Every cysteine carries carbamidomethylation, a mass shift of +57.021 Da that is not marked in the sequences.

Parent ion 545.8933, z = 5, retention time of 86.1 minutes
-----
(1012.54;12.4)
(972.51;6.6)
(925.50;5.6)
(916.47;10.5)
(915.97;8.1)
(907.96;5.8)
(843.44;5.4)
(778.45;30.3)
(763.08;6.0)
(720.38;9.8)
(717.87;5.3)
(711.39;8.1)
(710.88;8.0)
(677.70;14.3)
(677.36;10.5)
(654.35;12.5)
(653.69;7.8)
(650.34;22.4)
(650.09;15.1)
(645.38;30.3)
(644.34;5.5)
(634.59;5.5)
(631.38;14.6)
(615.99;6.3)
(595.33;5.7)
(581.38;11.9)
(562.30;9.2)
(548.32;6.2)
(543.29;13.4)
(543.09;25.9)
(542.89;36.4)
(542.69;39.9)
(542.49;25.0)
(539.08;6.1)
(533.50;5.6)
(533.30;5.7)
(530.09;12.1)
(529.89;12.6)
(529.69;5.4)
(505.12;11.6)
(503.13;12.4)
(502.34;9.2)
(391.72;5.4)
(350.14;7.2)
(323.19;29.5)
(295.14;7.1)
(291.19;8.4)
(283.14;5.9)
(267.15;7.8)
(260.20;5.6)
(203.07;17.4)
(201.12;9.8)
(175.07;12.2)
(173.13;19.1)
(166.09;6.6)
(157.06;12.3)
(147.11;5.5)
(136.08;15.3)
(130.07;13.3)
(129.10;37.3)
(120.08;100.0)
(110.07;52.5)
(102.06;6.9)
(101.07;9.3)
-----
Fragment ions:
- y4, 548.32
- y5 +P, 645.38
- y5++, 323.19
- y6++ +H, 391.72
- y9++ +FFI, 595.33
- y14+++, 615.99
- y15+++ +L, 653.69
- y16+++ +A, 677.36
- y17+++ +E, 720.38
- y18+++ +K, 763.08
- b14++, 915.97
- b15++ +I, 972.51
- y5-CH4SO, 581.38
- y5-CH4SO++, 291.19
- parent-NH3^5, 542.49
- imm(Q), 101.07
- imm(E), 102.06
- imm(H), 110.07
- imm(F), 120.08
- imm(Y), 136.08
- parent-NH3^5 isotope, 542.69
- parent-NH3^5 2nd isotope, 542.89
- parent-NH3^5 3rd isotope, 543.09
- y16+++ isotope, 677.70
- b14++ isotope, 916.47
Peptide: KYFKEALDRWAQFFIHPLM[Oxidation]IR 0.99
Modifications: oxidation on M19
Formula: C131H193N33O29S
Calculated mass: 2724.4363 Da
Backbone bonds with an ion: 10 of 20
From protein: Nardilysin (NRDC, O43847)
Protein's organism: Homo sapiens
Observed mass: 2724.430 Da
Residues the ladder does not order: K1-F3, D8-Q12, L18-R21

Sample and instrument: The biological source of the sample is Homo sapiens. Sample details: extract: K-GG peptide immunoprecipitation; dose: 15 mg protein input. Digestion protease: trypsin. Fragmentation technique: HCD.